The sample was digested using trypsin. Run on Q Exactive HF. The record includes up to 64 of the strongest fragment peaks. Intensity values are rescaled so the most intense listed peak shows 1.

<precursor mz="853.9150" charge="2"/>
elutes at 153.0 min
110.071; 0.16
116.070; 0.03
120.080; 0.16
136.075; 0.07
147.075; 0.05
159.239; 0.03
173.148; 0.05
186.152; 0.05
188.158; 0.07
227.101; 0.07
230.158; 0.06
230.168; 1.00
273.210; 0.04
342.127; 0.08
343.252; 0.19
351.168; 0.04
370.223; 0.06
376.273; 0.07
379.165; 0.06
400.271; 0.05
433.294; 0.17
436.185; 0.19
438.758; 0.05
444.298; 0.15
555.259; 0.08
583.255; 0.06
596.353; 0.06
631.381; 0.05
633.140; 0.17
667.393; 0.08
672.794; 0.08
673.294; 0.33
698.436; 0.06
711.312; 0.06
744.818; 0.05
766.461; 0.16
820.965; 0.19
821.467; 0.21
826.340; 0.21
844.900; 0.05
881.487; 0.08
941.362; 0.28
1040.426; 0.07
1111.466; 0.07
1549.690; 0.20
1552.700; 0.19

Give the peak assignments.
y1 376.27
y2 433.29
y3 596.35
y4 667.39
y5 766.46
y6 881.49
b1 379.17
b2 436.19
b3 583.26
b4 711.31
b5 826.34
b6 941.36
b7 1040.43
b8 1111.47
a1 351.17
a3 555.26
precursor-H2O++ 844.90
imm F 120.08
imm Y 136.08
tag ion 230.17

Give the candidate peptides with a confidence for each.
(tmt)-C(mmts)GFQDDVAYGK(tmt)
Confidence: 99%
Close rivals: none

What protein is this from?
Unconventional myosin-Id (Myo1d, Q5SYD0, Mus musculus), residues 666 to 676 (shared; other genes: 1).

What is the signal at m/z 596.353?
What appears at m/z 596.353 is y3, namely the last 3 residues (YGK), charge 1+.